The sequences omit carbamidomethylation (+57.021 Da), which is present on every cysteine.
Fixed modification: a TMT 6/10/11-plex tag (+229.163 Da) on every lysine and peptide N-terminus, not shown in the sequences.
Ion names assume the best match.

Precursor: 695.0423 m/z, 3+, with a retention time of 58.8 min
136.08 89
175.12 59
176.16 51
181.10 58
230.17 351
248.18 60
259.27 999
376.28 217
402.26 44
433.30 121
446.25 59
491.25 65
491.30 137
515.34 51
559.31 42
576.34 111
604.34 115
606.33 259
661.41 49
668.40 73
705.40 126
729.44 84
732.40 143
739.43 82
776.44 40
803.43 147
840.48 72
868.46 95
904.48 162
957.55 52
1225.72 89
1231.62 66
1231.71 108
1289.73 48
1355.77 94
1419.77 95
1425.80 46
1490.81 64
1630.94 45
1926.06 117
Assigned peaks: 136.08 immonium Y; 230.17 whole tag; 376.28 y1; 491.25 b2; 491.30 y2; 576.34 a3; 604.34 b3; 606.33 y3; 668.40 b4-64; 705.40 y4; 732.40 b4; 739.43 b5-64; 803.43 b5; 840.48 b6-64; 868.46 y5; 904.48 b6
Top candidate: M(ox)NIQATPTIYVN(deam)DK [0.99]
Chemical formula: C86[13C]8H153N19[15N]2O29S | Theoretical neutral mass: 2082.1073 Da | Backbone bonds with an ion: 10 of 13 | Measured neutral mass: 2082.105 Da

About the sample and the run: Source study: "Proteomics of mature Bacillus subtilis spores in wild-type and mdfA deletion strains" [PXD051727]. The specimen is from Bacillus subtilis PY79. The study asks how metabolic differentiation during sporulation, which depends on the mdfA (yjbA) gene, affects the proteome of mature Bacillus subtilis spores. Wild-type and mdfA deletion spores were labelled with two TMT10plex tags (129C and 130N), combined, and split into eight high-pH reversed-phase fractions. Conditions of this sample: strain: PY79; material: mature spores; extract: high pH reversed-phase peptide fraction; fraction: 3. Proteins were subjected to digestion with trypsin. Recorded on Orbitrap Fusion.